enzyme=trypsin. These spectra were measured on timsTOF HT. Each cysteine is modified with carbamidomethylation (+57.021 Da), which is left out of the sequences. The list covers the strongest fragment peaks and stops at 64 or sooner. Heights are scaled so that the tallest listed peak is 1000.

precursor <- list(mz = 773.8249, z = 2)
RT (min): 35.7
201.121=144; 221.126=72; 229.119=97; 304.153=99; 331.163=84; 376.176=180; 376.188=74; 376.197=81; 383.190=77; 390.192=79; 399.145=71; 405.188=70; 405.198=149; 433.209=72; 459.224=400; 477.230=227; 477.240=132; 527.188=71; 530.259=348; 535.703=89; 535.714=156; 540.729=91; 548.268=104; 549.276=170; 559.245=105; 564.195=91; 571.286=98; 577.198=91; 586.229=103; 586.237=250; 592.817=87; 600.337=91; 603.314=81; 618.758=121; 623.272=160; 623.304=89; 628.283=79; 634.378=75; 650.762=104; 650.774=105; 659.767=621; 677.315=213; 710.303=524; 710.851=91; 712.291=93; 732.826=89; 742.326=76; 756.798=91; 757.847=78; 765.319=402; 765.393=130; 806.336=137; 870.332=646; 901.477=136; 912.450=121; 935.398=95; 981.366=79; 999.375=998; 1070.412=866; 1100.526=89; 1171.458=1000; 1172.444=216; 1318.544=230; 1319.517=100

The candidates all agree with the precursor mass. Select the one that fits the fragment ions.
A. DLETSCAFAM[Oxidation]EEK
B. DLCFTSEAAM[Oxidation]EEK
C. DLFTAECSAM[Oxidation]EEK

C, that is, DLFTAECSAM[Oxidation]EEK.

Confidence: 99%
Marked peaks: {"y3": 405.198, "y5": 623.272, "y6": 710.303, "y7": 870.332, "y8": 999.375, "y9": 1070.412, "y9(2+)": 535.714, "y10": 1171.458, "y10(2+)": 586.237, "y11": 1318.544, "y11(2+)": 659.767, "b2": 229.119, "b3": 376.188, "b4": 477.230, "b5": 548.268, "b6": 677.315, "y7-64": 806.336, "y8-18": 981.366, "y11-18(2+)": 650.762, "b4-18": 459.224, "b5-18": 530.259, "a2": 201.121, "prec-17(2+)": 765.319}